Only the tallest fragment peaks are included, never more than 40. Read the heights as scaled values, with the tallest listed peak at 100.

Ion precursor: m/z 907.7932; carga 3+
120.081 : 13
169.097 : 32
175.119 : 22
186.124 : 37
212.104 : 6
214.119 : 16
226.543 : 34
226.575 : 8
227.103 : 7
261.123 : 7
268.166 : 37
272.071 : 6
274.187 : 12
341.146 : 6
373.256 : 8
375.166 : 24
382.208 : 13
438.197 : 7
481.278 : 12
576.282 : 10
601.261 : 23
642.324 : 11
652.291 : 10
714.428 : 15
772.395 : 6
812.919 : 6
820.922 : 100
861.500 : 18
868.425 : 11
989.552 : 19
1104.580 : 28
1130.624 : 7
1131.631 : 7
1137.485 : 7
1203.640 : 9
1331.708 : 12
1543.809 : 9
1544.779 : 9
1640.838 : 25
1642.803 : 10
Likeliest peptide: NVPAVPYNPEPPDGAVDQFNNLVVR
Confidence: 0.99
Share of listed intensity explained: 80%; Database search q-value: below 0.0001; Protein: Fibronectin type-III domain-containing protein (Ferpe_1845, H9UEF3); Residues: 554-578; Taxon: Fervidobacterium pennivorans; Specificity: one end was not made by the enzyme
Annotation: y1 (175.12); y2 (274.19); y3 (373.26); y6 (714.43); y7 (861.50); y8 (989.55); y9 (1104.58); y10 (1203.64); y12 (1331.71); y14²⁺ (772.40); y15 (1640.84); y15²⁺ (820.92); b2 (214.12); b4 (382.21); b5 (481.28); a2 (186.12); int(PA) (169.10); int(NP) (212.10); int(PE) (227.10); int(PY) (261.12); int(VPA) (268.17); int(NPE) (341.15); int(PYN) (375.17); int(NPEP) (438.20); int(PYNPE) (601.26); int(PAVPYN) (642.32); immonium F (120.08)

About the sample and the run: The sample was sourced from Fervidobacterium pennivorans DSM 9078. Sample details: strain: DSM 9078; genome: CP003260. The peptides come from proteins digested with trypsin. The instrument was Orbitrap Exploris 480.